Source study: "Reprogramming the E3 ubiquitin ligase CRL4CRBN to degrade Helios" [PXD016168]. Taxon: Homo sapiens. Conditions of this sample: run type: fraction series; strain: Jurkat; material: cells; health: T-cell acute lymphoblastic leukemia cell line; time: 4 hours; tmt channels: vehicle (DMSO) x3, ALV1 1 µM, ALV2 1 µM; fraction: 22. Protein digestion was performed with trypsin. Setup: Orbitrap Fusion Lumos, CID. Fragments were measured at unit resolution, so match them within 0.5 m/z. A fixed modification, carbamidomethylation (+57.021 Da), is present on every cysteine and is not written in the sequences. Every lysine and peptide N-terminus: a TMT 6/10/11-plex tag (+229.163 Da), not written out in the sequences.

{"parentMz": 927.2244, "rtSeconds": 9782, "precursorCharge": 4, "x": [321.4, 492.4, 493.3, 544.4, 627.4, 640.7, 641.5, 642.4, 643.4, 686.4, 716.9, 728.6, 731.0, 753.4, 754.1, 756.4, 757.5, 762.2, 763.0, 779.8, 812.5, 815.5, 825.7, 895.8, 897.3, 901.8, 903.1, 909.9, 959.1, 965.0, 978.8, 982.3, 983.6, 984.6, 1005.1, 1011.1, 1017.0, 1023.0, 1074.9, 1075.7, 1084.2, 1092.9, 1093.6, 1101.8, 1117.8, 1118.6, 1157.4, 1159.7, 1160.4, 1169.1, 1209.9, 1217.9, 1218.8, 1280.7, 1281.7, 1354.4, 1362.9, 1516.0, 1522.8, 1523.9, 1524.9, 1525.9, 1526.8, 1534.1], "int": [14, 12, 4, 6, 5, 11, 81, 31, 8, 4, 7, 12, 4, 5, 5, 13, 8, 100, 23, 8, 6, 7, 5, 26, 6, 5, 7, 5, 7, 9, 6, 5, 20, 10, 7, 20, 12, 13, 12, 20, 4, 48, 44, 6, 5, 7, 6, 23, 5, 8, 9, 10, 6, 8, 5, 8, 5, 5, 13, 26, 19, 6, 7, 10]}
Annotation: 544.4 (y3 +PAK), 641.5 (y4 +P), 321.4 (y4 2+), 815.5 (y6 +SS), 983.6 (y8 +PA), 492.4 (y8 2+), 686.4 (y12 2+), 1092.9 (y20 2+), 756.4 (b5), 1280.7 (b9), 1522.8 (b11 +NQ), 762.2 (b11 2+), 1074.9 (b17 2+), 1118.6 (b18 2+ +S), 1217.9 (b20 2+ +VV), 825.7 (b6-H2O), 959.1 (b15-H2O 2+), 728.6 (y5 or a5), 642.4 (y4 iso1), 757.5 (b5 iso1), 984.6 (y8 iso1), 1281.7 (b9 iso1)
Best candidate: LAQTLSCNYNQPSLDDVSVVDSSPASSPPAK 90%
Modifications: only the fixed ones
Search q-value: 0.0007
Species: Homo sapiens
Residues whose order the peaks leave open: L1-L5, S6-Y9, N10-Q11, P12-V17, D21-S23, P24-A25, P29-K31